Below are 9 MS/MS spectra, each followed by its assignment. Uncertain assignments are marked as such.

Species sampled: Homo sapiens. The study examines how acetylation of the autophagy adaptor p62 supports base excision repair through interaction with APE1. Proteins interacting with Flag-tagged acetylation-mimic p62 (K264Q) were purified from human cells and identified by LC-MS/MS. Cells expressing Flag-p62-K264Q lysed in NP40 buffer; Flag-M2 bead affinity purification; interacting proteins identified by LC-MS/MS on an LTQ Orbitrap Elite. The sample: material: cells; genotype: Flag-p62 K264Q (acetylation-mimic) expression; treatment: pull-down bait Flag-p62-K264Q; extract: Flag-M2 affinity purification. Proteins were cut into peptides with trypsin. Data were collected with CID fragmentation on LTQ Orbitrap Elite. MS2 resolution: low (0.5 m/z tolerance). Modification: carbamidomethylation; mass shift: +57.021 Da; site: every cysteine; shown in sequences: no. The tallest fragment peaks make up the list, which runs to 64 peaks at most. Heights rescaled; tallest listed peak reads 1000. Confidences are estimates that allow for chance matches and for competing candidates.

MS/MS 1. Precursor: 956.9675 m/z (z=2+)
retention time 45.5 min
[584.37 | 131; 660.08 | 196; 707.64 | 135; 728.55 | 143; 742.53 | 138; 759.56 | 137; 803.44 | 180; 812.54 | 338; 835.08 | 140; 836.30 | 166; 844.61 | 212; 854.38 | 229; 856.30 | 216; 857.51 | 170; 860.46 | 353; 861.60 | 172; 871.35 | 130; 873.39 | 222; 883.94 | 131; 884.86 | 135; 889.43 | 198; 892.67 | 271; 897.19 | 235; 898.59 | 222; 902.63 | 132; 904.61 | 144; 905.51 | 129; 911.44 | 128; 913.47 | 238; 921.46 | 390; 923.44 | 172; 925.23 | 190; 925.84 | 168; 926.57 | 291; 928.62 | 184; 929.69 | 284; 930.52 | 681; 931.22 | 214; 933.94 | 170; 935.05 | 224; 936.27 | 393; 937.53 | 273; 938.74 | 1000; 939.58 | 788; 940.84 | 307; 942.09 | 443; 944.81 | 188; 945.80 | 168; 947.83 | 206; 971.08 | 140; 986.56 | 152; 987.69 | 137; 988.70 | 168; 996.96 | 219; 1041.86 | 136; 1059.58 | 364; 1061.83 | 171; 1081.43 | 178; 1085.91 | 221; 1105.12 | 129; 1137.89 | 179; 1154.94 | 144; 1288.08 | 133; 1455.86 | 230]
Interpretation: (fo)-SSSPAPADIAQTVQEDLR (tentative, 45%); alternatively SS(fo)SPAPADIAQTVQEDLR (doubtful, 25%); alternatively SSS(fo)PAPADIAQTVQEDLR (doubtful, 10%); alternatively S(fo)SSPAPADIAQTVQEDLR (doubtful, 10%)
Peak assignments for the leading candidate: 1059.58 y9, 860.46 y7, 812.54 y15++, 1455.86 y13, 854.38 b9, 947.83 precursor-H2O++, 861.60 y7 isotope, 988.70 y8, 728.55 y13++, 759.56 y6

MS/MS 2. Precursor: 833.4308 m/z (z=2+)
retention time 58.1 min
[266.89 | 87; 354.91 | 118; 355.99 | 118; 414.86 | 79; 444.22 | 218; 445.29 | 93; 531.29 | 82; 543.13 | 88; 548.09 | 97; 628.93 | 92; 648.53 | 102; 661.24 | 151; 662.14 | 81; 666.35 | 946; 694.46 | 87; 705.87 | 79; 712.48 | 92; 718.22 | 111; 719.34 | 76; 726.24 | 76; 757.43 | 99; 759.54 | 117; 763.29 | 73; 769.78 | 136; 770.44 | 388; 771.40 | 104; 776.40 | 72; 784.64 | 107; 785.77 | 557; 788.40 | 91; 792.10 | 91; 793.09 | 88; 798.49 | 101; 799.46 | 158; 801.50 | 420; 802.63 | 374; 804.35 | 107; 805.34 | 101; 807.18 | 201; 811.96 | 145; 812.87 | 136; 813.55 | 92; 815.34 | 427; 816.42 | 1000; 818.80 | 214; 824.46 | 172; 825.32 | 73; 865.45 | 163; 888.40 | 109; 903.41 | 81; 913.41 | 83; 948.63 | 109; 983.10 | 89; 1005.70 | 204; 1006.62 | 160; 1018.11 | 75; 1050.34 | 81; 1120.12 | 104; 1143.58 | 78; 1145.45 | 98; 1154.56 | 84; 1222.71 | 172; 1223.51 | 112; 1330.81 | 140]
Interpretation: (fo)-SGYPDIGFPLFPLSK (leaning, 80%); alternatively S(fo)GYPDIGFPLFPLSK (doubtful, 5%)
Peak assignments for the leading candidate: 666.35 y12++, 801.50 y7, 444.22 y4, 1005.70 y9, 1222.71 b11, 824.46 precursor-H2O++, 865.45 b8, 1006.62 y9 isotope, 661.24 b6, 1330.81 y12, 1223.51 b11 isotope, 718.22 b7, 948.63 y8, 548.09 b5, 662.14 b6 isotope, 776.40 y14++

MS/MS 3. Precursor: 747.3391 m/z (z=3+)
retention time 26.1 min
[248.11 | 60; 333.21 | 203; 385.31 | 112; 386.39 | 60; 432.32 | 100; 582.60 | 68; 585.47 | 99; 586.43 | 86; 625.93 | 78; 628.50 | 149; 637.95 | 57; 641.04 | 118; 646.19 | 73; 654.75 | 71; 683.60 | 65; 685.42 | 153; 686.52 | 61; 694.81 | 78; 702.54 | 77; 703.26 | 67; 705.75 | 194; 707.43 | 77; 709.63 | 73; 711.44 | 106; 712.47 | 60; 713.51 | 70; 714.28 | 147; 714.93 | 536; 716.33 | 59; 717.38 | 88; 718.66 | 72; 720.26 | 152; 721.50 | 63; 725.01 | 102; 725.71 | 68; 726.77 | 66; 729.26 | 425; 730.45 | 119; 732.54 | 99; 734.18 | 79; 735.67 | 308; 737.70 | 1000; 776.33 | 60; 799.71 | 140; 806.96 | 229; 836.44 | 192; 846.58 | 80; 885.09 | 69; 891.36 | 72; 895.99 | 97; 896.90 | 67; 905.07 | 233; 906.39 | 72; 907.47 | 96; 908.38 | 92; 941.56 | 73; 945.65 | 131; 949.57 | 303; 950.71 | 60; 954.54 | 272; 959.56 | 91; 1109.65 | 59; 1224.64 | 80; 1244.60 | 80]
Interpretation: (fo)-NM(ox)VHPNVICDGCNGPVVGTR (leaning, 80%)
Peak assignments: 949.57 b8, 954.54 b17++, 905.07 b16++, 806.96 b14++, 333.21 y3, 836.44 b7, 685.42 y7, 628.50 y6, 945.65 b17-H2O++, 432.32 y4, 895.99 b16-H2O++, 959.56 y9, 1224.64 b10, 941.56 y9-H2O, 686.52 y7 isotope, 950.71 b8 isotope, 1109.65 b9

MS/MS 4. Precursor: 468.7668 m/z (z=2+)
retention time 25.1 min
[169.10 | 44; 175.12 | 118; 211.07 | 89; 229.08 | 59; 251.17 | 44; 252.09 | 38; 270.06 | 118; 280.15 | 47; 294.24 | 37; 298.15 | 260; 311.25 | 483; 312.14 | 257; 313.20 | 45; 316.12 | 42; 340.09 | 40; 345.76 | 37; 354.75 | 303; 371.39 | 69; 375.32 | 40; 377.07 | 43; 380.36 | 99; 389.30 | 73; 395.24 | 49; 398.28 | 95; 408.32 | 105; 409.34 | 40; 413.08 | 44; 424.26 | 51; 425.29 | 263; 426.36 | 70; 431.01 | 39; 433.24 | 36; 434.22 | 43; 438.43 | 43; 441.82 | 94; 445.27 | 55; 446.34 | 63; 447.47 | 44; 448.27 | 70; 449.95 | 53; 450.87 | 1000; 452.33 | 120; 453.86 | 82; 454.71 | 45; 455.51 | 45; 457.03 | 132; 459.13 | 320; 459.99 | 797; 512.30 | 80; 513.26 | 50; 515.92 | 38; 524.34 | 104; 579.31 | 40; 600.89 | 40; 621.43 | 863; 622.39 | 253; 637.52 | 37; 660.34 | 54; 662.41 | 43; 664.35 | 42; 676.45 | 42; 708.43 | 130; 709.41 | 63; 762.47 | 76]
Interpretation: (fo)-LSSPVLHR (fairly confident, 90%)
Molecular formula: C41H69N13O12
Peak assignments: 621.43 y5, 459.99 precursor-H2O++, 311.25 y5++, 354.75 y6++, 425.29 y3, 298.15 b3-H2O, 622.39 y5 isotope, 708.43 y6, 175.12 y1, 408.32 y3-NH3, 524.34 y4, 398.28 y7++, 211.07 b2-H2O, 512.30 b5, 762.47 b7, 426.36 y3 isotope, 709.41 y6 isotope, 229.08 b2, 395.24 b4-H2O, 316.12 b3, 409.34 y3-NH3 isotope, 294.24 y2-H2O

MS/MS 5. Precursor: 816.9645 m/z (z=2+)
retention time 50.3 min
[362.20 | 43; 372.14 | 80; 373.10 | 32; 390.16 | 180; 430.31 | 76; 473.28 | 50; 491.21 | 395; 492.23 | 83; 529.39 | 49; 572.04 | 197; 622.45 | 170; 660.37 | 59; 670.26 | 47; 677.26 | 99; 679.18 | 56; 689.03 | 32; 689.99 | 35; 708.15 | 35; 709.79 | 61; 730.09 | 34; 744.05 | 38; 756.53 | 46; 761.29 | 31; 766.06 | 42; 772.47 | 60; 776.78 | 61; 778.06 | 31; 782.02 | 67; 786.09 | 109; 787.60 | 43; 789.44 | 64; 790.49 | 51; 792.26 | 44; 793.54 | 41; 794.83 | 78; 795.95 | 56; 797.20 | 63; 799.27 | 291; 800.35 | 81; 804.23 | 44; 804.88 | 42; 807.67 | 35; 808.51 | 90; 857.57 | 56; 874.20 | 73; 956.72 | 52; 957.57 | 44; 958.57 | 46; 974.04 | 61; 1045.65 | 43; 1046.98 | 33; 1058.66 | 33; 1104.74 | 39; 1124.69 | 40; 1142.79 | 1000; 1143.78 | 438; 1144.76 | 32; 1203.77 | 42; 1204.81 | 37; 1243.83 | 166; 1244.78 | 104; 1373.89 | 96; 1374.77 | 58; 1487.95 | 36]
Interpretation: (fo)-FTITPSTTQVVGILK (fairly confident, 85%)
Molecular formula: C75H125N17O23
Peak assignments: 1142.79 y11, 1143.78 y11 isotope, 491.21 b4, 572.04 y11++, 390.16 b3, 622.45 y12++, 1243.83 y12, 1244.78 y12 isotope, 1373.89 b13, 492.23 b4 isotope, 372.14 b3-H2O, 430.31 y4, 1374.77 b13 isotope, 679.18 y13++, 857.57 y8, 473.28 b4-H2O, 529.39 y5, 958.57 y9, 756.53 y7, 1045.65 y10, 362.20 a3, 1203.77 b11, 1124.69 y11-H2O, 1104.74 b10, 1204.81 b11 isotope

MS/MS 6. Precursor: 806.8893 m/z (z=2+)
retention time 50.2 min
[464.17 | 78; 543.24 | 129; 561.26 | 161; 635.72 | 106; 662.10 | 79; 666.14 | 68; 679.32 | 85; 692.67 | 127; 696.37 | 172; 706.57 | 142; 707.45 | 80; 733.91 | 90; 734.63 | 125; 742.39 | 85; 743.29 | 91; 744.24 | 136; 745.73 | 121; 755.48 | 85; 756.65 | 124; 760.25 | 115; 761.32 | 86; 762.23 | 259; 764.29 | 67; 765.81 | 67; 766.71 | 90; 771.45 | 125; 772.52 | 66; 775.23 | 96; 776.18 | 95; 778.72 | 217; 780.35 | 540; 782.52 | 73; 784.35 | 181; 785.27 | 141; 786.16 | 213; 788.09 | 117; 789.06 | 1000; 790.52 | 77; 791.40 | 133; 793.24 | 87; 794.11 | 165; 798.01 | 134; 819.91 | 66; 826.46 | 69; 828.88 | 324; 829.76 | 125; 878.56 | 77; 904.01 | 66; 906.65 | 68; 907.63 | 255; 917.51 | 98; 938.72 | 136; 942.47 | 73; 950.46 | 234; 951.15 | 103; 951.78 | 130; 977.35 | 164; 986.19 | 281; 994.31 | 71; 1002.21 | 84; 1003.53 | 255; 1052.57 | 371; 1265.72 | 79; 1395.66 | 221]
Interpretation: (fo)-TSMNVNEIFM(ox)AIAK (doubtful, 35%)
Peak assignments: 1052.57 y9, 1395.66 b12, 696.37 y6, 561.26 b5, 798.01 precursor-H2O++, 543.24 b5-H2O, 917.51 b8, 679.32 y6-NH3, 742.39 y13++, 1265.72 y11

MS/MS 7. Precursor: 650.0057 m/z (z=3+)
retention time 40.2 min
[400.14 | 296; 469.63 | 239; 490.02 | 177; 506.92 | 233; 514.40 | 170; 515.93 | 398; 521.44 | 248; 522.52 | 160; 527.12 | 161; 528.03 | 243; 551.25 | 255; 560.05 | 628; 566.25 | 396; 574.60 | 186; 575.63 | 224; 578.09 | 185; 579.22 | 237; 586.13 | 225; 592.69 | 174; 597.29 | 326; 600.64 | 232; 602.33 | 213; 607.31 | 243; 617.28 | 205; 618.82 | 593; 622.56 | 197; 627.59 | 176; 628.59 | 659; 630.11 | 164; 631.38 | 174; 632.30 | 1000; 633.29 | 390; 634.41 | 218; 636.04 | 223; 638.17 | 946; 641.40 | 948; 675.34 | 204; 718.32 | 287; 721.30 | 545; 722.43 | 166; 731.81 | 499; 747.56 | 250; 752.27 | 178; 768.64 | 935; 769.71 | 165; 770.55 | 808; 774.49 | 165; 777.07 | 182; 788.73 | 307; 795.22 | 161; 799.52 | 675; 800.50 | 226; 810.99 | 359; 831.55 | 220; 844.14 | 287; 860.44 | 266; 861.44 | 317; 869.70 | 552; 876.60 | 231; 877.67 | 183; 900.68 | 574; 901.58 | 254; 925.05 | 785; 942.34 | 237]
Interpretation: (fo)-LSGSNPYTTVTPQIINSK (leaning, 80%)
Peak assignments: 799.52 y7, 900.68 y8, 731.81 y13++, 515.93 b10-H2O++, 566.25 b11-H2O++ or b6-H2O, 788.73 y14++, 860.44 y16++, 800.50 y7 isotope

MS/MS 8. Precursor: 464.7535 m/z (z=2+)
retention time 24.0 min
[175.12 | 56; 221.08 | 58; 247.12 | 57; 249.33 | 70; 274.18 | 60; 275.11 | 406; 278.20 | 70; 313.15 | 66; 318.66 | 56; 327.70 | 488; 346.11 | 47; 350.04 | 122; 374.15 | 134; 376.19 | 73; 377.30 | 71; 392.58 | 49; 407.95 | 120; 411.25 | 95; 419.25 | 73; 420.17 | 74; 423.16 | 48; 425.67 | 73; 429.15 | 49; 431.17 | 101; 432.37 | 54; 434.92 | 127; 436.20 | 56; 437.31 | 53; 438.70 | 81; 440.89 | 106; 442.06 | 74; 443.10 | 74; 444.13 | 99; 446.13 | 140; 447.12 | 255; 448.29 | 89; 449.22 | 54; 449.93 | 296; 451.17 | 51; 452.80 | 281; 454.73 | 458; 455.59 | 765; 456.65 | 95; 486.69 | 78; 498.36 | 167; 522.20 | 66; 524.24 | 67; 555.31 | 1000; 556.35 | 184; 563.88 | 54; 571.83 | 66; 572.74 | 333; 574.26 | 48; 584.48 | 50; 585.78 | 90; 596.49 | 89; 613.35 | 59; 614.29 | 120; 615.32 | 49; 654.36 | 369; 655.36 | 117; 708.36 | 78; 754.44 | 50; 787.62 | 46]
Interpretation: (fo)-FVVGSHVR (fairly confident, 85%)
Molecular formula: C42H65N13O11
Peak assignments: 555.31 y5, 455.59 precursor-H2O++, 327.70 y6++, 275.11 b2, 654.36 y6, 556.35 y5 isotope, 498.36 y4, 374.15 b3, 655.36 b6, 431.17 b4, 411.25 y3, 278.20 y5++, 274.18 y2, 247.12 a2, 175.12 y1, 754.44 b7, 346.11 a3

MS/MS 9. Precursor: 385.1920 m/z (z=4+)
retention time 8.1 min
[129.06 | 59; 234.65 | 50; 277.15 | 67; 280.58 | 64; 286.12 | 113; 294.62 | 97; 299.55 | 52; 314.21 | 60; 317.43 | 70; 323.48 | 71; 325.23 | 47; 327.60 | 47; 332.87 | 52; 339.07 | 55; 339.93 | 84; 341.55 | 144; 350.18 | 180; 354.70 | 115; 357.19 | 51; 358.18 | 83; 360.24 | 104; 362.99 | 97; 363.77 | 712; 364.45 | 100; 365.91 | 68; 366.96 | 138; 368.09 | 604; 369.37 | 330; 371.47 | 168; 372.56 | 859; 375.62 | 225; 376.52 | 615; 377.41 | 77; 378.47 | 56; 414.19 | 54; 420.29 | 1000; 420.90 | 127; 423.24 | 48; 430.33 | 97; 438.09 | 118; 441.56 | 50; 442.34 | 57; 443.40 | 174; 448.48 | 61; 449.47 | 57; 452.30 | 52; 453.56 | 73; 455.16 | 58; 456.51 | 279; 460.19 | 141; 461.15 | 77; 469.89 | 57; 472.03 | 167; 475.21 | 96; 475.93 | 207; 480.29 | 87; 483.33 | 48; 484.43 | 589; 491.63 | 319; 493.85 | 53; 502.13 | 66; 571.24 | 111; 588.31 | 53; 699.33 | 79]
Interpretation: (fo)-EREQQIEEHRR (leaning, 75%)
Peak assignments: 420.29 y6++, 363.77 y5++, 484.43 y7++, 350.18 b5++, 286.12 a2 or b4++, 571.24 b4, 699.33 b5